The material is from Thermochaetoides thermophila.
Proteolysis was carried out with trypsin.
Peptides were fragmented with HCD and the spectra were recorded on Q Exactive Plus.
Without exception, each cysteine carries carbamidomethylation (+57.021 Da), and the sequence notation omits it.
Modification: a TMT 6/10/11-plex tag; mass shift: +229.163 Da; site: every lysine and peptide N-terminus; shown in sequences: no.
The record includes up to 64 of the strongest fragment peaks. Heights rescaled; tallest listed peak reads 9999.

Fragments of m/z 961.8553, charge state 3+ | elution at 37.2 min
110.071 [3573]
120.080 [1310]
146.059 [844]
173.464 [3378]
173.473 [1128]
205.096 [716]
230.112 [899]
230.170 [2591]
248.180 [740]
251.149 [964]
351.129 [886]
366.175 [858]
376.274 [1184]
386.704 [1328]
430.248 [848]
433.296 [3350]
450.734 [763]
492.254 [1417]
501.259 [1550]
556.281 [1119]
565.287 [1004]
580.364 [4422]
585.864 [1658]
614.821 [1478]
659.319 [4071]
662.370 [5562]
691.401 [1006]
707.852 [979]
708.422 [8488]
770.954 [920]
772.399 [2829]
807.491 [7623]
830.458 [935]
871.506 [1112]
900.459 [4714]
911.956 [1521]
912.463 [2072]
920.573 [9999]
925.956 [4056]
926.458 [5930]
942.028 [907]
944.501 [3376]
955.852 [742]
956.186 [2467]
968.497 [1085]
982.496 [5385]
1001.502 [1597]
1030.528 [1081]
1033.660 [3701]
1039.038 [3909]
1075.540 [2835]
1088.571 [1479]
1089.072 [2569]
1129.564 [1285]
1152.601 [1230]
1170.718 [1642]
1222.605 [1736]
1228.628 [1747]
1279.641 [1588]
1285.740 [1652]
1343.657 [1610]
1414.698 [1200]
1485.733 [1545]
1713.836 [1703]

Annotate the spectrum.
  376.274 y1 +K
  433.296 y2 +G
  580.364 y3 +F
  708.422 y4 +Q
  807.491 y5 +V
  920.573 y6 +L
  1033.660 y7 +L
  1170.718 y8 +H
  585.864 y8 2+
  1285.740 y9 +D
  770.954 y12 2+ +AAL
  942.028 y15 2+ +QVD
  430.248 b2 +AE
  659.319 b5 +GGD
  772.399 b6 +I
  900.459 b7 +Q
  1001.502 b8 +T
  1129.564 b9 +Q
  1228.628 b10 +V
  1343.657 b11 +D
  1414.698 b12 +A
  1485.733 b13 +A
  1713.836 b15 +LD
  925.956 b16 2+ +H
  982.496 b17 2+ +L
  1039.038 b18 2+ +L
  1088.571 b19 2+ +V
  1152.601 b20 2+ +Q
  691.401 y4-NH3
  1030.528 b18-NH3 2+
  955.852 precursor-H2O 3+
  956.186 precursor-NH3 3+
  205.096 int(FG)
  230.112 int(QT)
  251.149 int(HL)
  366.175 int(LDH)
  110.071 immonium H
  120.080 immonium F
  230.170 intact tag
  926.458 b16 2+ 13C
  1089.072 b19 2+ 13C

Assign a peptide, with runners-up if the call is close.
AEGGDIQTQVDAALDHLLVQFGK (very high, 99%)

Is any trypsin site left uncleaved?
It has none.